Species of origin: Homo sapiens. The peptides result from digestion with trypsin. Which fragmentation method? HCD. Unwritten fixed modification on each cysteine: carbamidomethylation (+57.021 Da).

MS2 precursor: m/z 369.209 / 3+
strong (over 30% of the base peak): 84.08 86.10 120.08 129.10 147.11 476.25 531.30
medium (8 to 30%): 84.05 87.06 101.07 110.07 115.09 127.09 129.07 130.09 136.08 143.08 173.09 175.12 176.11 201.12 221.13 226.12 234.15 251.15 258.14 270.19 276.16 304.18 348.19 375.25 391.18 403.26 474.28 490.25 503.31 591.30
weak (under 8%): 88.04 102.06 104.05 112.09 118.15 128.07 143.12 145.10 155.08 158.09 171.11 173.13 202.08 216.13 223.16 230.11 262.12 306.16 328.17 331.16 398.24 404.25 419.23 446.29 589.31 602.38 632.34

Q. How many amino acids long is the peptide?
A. Residues: 11.

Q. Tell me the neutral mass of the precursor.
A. By the relation M = (m/z − 1.00728) × 3, M is 1104.605 Da.

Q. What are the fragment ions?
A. 147.11 = y1 +K, 234.15 = y2 +S, 348.19 = y3 +N, 419.23 = y4 +A, 476.25 = y5 +G, 632.34 = y7 +GV, 304.18 = b2 +RF, 474.28 = b4 +VA, 531.30 = b5 +G, 129.10 = y1-H2O, 130.09 = y1-NH3, 216.13 = y2-H2O, 331.16 = y3-NH3, 230.11 = y5-NH3^2, 375.25 = a3, 446.29 = a4, 503.31 = a5, 84.08 = immonium K-NH3, 87.06 = immonium N, 112.09 = immonium R-NH3, 120.08 = immonium F

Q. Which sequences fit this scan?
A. RFVAGVGANSK [99%]

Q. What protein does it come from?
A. GTP-binding protein 10 (GTPBP10, A4D1E9), residues 66 to 76.